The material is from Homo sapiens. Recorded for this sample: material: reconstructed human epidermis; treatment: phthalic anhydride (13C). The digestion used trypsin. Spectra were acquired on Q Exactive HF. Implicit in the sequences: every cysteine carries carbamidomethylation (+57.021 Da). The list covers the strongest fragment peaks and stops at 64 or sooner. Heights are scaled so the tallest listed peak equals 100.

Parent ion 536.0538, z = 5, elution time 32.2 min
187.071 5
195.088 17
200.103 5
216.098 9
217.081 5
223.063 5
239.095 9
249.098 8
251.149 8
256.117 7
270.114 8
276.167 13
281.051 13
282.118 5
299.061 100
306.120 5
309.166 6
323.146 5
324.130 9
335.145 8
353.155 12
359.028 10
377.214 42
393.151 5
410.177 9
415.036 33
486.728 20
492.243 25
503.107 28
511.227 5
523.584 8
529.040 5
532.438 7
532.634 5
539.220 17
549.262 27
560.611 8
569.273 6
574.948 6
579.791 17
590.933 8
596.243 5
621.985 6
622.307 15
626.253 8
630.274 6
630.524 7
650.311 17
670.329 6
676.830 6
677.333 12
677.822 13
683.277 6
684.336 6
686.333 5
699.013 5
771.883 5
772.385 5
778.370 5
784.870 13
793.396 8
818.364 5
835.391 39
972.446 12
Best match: SQHGESGSAIHGR[Deamidated]QGTIHGQTGDTTR - very likely, 85%
Calculated monoisotopic mass: 2675.2396 Da | Error: -2.6 ppm | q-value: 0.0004 | Protein match: Filaggrin-2 (FLG2, Q5D862) | Location: 2131-2156 | Taxon: Homo sapiens | Precursor neutral mass: 2675.233 Da
Fragment assignments: int. GE = 187.07 | int. HG = 195.09 | b2 = 216.10 | int. ES = 217.08 | int. IH = 251.15 | b5++ = 270.11 | y2 = 276.17 | int. HGE-H2O = 306.12 | int. QHG = 323.15 | int. HGE = 324.13 | b3-H2O = 335.15 | b3 = 353.16 | y3 = 377.21 | b4-NH3 = 393.15 | b4 = 410.18 | y9++ = 486.73 | y4 = 492.24 | a5 = 511.23 | b5 = 539.22 | y5 = 549.26 | y16+++ = 574.95 | y12++ = 622.31 | b6 = 626.25 | y6 = 650.31 | y13-H2O++ = 677.33 | y13-NH3++ = 677.82 | b7 = 683.28 | y20+++ = 684.34 | y13++ = 686.33 | y7 = 778.37 | y15-NH3++ = 784.87 | y15++ = 793.40 | y8-NH3 = 818.36 | y8 = 835.39 | y9 = 972.45